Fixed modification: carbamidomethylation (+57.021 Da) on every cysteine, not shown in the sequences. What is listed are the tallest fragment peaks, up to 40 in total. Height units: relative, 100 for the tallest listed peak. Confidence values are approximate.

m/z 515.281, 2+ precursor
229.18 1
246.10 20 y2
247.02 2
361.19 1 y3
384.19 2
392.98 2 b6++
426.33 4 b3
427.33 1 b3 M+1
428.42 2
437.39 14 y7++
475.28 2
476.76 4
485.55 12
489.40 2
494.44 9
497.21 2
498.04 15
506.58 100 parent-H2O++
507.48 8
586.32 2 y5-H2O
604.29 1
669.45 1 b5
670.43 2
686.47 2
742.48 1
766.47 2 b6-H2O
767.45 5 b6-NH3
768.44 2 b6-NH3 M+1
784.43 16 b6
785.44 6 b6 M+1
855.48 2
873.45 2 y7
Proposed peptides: {"RIRENDAR": 0.99}
Modified residues: none
Chemical formula: C40H72N18O14
Cleavages seen: 4 of 7
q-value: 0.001
Protein's organism: Mus musculus
Precursor neutral mass: 1028.547 Da
Stretches of unproven order: I2-R3, E4-N5, A7-R8

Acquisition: The biological source of the sample is Mus musculus. Recorded for this sample: strain: Neuro2A; material: cells; extract: FLAG immunoprecipitate. Digestion protease: trypsin. Run on LTQ Orbitrap. Fragment tolerance: 0.5 m/z.